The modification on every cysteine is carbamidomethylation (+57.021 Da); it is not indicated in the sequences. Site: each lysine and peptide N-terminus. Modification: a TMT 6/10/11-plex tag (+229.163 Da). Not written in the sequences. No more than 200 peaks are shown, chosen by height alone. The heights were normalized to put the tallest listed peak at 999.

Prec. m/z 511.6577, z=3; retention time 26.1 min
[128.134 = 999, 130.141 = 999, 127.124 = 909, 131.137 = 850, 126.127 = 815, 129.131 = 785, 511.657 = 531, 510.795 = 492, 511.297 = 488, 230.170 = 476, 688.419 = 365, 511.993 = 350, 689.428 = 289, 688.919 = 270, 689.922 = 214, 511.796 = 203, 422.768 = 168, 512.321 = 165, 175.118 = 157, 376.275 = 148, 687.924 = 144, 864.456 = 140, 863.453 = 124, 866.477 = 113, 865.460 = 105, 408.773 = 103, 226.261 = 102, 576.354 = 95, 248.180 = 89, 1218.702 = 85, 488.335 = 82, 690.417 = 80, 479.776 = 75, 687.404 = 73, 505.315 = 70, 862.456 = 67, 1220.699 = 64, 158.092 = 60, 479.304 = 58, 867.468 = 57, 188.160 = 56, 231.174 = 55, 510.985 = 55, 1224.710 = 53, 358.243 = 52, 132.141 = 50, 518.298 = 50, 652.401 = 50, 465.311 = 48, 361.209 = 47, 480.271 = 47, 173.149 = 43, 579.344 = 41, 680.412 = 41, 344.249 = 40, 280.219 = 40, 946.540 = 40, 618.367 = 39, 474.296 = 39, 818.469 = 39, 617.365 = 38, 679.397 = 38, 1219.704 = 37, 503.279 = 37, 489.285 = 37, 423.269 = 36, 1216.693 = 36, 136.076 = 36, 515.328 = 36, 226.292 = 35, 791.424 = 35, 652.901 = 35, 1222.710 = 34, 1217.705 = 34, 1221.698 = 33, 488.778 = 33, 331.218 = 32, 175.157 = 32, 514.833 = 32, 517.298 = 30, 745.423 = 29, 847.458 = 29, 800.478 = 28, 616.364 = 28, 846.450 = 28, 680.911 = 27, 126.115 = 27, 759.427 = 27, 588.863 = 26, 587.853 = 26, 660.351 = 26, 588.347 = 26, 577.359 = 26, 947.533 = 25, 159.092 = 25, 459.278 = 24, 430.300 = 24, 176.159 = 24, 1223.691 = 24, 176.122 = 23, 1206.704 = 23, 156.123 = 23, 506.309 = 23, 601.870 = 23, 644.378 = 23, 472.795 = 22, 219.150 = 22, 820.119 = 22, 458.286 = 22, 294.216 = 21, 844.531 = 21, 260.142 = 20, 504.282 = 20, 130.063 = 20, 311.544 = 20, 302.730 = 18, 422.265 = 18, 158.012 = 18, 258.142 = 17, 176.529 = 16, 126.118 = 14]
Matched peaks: 376.275 is y_1, 505.315 is y_2, 576.354 is y_3, 818.469 is y_5, 946.540 is y_6, 294.216 is b_1++, 358.243 is b_2++, 844.531 is b_3, 422.768 is b_3++, 479.304 is b_4++, 514.833 is b_5++, 579.344 is b_6++, 800.478 is y_5-H2O, 506.309 is b_5-NH3++, 511.657 is parent+++, 230.170 is cleaved tag, 126.115 is reporter, 126.118 is reporter, 126.127 is reporter, 127.124 is reporter, 128.134 is reporter, 129.131 is reporter, 130.141 is reporter, 131.137 is reporter, 132.141 is reporter iso1, 231.174 is cleaved tag iso1, 423.269 is b_3++ iso1, 511.993 is parent+++ iso1, 577.359 is y_3 iso1
Interpretation: KQELAEK, probability 98%
Elemental formula: C60[13C]12H124N13[15N]3O19
Precursor neutral mass: 1531.951 Da

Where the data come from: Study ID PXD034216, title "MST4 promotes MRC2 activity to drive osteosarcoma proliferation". Sample organism: Homo sapiens. Recorded for this sample: strain: SaOS-2; material: osteosarcoma cells; tmt mix: MST4 overexpression and empty vector control, three replicates each. The peptides result from digestion with trypsin. Data were collected with HCD fragmentation on Orbitrap Fusion.